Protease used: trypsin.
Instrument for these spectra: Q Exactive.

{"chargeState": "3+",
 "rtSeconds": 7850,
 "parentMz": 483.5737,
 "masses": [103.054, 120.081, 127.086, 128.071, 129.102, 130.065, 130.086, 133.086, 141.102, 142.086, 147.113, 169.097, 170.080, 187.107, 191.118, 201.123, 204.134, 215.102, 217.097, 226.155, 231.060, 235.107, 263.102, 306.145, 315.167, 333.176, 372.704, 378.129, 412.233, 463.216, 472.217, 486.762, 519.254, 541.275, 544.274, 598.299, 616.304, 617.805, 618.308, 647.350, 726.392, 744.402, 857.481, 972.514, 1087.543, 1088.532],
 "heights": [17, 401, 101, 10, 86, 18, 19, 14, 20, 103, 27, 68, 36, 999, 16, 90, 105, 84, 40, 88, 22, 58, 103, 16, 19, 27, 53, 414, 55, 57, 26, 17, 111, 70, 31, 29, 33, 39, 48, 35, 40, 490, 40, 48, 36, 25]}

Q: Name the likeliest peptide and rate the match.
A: DVFDDIPKWEGK
Confidence: 0.99
Other possibilities: none found

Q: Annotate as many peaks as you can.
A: immonium F at 120.081, y1-H2O at 129.102, y1-NH3 at 130.086, y1 at 147.113, a2 at 187.107, y2 at 204.134, b2 at 215.102, PK internal at 226.155, DD internal at 231.060, FD-CO internal at 235.107, FD internal at 263.102, y3-H2O at 315.167, y3 at 333.176, y6^2 at 372.704, FDD internal at 378.129, PKW internal at 412.233, y8^2 at 486.762, y4 at 519.254, PKWE internal at 541.275, y9^2 at 544.274, PKWEG internal at 598.299, y10^2 at 617.805, y10^2 isotope at 618.308, y5 at 647.350, y6-H2O at 726.392, y6 at 744.402, y7 at 857.481, y8 at 972.514, y9 at 1087.543